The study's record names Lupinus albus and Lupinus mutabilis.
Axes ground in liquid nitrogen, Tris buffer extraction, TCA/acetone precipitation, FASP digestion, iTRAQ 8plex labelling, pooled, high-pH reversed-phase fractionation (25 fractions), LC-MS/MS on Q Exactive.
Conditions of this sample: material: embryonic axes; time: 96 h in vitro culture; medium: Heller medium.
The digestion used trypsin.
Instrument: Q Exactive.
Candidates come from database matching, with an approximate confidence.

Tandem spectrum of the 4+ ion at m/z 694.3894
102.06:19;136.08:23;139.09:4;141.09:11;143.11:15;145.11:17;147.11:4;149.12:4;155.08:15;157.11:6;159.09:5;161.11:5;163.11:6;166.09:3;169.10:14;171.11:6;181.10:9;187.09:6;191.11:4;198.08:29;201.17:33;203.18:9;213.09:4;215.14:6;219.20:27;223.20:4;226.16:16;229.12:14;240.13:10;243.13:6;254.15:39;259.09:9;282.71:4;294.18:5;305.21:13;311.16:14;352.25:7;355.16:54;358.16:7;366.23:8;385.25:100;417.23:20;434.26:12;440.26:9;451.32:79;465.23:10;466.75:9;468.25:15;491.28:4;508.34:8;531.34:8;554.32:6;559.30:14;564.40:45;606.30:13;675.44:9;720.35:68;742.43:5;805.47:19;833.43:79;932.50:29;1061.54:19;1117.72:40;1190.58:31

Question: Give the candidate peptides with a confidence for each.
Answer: (+304.21)-EGDNIVEEPAADIPTLLELK(+304.21)
ID confidence: 99%

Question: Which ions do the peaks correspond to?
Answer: 451.32 y1, 564.40 y2, 282.71 y2²⁺, 1117.72 y7, 434.26 b1, 491.28 b2, 606.30 b3, 720.35 b4, 833.43 b5, 932.50 b6, 1061.54 b7, 1190.58 b8, 675.44 y3-H2O, 240.13 int(PAA), 355.16 int(PAAD), 358.16 int(VEE), 468.25 int(PAADI), 305.21 cleaved tag

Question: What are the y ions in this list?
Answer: y1, y2 and y7.